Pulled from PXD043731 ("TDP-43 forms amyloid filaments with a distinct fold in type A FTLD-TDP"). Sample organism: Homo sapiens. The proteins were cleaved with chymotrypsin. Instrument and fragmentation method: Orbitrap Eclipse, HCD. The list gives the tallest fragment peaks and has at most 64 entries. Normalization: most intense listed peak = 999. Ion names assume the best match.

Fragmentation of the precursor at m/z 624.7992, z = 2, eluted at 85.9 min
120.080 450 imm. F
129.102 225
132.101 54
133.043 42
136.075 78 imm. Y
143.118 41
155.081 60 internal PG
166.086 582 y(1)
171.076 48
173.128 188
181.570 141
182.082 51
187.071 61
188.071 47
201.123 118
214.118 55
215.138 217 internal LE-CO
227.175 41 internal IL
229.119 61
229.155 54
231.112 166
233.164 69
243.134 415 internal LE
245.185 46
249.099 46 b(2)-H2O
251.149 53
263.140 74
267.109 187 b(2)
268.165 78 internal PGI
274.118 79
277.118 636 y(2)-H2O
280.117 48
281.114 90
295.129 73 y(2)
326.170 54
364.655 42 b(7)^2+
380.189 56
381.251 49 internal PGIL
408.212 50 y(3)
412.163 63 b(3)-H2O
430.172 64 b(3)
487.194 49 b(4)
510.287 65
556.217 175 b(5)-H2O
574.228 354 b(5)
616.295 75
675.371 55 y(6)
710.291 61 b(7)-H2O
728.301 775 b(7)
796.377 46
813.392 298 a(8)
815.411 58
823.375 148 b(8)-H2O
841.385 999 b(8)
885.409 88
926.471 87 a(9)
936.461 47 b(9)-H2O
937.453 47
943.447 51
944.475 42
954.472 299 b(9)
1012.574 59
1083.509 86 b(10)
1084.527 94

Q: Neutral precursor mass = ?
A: 1247.584 Da, calculated as (m/z − 1.00728) × 2.

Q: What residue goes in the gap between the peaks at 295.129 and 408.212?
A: The spacing comes out at 113.083. That corresponds to leucine or isoleucine (L/I), residue mass 113.084.

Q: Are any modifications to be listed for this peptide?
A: No modifications to list.

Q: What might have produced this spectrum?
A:
#1 HEYGSPGILEF (0.99)